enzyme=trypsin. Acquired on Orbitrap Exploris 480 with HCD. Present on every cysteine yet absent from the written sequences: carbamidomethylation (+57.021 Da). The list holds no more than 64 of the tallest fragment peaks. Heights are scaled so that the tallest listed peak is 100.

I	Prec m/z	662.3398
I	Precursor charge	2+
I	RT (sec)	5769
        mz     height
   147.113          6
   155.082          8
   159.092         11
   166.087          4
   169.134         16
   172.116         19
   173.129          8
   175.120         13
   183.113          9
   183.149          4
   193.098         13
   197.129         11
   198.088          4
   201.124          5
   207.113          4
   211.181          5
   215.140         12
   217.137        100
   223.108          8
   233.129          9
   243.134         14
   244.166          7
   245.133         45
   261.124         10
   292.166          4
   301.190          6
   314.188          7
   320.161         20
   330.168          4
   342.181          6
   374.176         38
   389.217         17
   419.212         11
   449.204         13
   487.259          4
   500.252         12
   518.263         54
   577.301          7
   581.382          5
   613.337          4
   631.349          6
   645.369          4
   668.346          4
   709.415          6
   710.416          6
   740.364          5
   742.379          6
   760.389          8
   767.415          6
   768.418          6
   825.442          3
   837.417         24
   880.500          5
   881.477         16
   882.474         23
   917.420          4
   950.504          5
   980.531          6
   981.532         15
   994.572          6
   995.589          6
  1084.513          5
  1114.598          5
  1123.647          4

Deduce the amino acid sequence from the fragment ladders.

With m/z 662.3398 and charge 2+, the precursor has a neutral mass of 1322.665 Da.

In the y series, reading runs from the C-terminus and begins at water plus a proton (19.018):
y1 166.087: +147.069 = F
y2 223.108: +57.021 = G
y3 320.161: +97.053 = P
y4 449.204: +129.043 = E
y5 577.301: +128.097 = K
y6 740.364: +163.063 = Y
y7 837.417: +97.053 = P
y8 950.504: +113.087 = L/I
Between the last y ion and the whole peptide (MH+): 373.17 = residues not identified by this step

The b-ion series, read from the N-terminus, with a start of 1.007 (one proton):
b2 245.133: +244.126 = a gap (could be F + P, or L/I + M, in either order)
b3 374.176: +129.043 = E
b4 487.259: +113.083 = L/I

Putting the steps together: {244.126}ELPYKEPGF. This is not a full sequence. L = Leu or Ile.

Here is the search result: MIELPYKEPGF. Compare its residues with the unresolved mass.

244.126 Da is MI, whose residues add up to 244.125.
The whole peptide comes to 1322.658 Da, against 1322.665 measured.

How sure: confident
Annotated peaks: y(1) at 166.087, y(2) at 223.108, y(3) at 320.161, y(4) at 449.204, y(5) at 577.301, y(6) at 740.364, y(7) at 837.417, y(7)^2 at 419.212, y(8) at 950.504, b(2) at 245.133, b(3) at 374.176, b(4) at 487.259, a(2) at 217.137, int(PYK) at 389.217, int(PYKE) at 518.263